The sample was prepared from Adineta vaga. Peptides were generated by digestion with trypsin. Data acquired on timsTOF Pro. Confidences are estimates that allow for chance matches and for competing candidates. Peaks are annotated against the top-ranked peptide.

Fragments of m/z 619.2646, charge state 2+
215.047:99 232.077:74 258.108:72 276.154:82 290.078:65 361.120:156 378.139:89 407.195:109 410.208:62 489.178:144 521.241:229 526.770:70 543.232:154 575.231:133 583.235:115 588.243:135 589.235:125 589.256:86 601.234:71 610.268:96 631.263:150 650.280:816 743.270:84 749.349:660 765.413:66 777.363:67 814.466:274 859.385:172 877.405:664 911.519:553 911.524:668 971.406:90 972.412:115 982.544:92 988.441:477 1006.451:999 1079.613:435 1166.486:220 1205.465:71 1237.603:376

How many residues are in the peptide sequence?
10 amino acid residues.

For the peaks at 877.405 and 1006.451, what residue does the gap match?
Between the peaks lies a gap of 129.046, matching glutamate (E), for which the residue mass is 129.043.

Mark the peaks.
y2 +EK (276.154); y3 +M (407.195); y4 +N (521.241); y5 +E (650.280); y6 +V (749.349); y7 +Q (877.405); y8 +E (1006.451); y9 +C(+57.02) (1166.486); b2 +AC(+57.02) (232.077); b3 +E (361.120); b4 +Q (489.178); b5 +V (588.243); y7-H2O (859.385); y8-H2O (988.441); y9-NH3 2+ (575.231); parent-H2O 2+ (610.268); EQ internal (258.108); C(+57.02)E internal (290.078)

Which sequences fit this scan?
AC(+57.02)EQVENMEK
Match confidence: 99%